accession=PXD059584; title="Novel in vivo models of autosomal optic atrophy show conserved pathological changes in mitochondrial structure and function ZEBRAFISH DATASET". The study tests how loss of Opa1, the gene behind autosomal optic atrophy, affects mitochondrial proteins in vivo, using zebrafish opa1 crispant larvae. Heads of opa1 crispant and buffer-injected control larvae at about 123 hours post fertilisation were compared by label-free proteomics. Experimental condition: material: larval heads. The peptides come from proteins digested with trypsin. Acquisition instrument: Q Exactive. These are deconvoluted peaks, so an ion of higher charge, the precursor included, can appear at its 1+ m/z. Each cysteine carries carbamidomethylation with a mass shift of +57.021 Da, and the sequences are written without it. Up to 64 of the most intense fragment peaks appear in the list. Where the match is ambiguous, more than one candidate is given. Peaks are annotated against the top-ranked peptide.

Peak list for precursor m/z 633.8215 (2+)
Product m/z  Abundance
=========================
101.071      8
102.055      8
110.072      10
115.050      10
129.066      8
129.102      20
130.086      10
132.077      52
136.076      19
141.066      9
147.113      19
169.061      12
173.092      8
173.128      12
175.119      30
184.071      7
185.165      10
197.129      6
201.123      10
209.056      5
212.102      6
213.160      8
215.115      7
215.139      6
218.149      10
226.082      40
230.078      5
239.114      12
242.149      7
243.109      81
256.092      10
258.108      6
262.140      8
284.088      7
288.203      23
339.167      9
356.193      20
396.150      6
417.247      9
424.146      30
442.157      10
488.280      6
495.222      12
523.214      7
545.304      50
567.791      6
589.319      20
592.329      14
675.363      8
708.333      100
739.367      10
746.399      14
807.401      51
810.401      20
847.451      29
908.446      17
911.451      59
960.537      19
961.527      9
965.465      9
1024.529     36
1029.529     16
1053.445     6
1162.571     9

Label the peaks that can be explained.
147.113 y1, 218.149 y2, 592.329 y6, 739.367 y7, 810.401 y8, 911.451 y9, 1024.529 y10, 243.109 b2, 356.193 b3, 129.102 y1-18, 130.086 y1-17, 201.123 y2-17, 675.363 y7-64, 746.399 y8-64, 847.451 y9-64, 960.537 y10-64, 567.791 y11-18^2, 226.082 b2-17, 339.167 b3-17, 215.115 a2, 101.071 immonium Q

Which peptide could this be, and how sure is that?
{"NQLTAM[Oxidation]SSSLAK": "99%"}

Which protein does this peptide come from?
Eukaryotic translation initiation factor 3 subunit A (eif3a, Q6PCR7), residues 521 to 532; number of other genes with the same peptide: 1.

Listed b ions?
b2 and b3.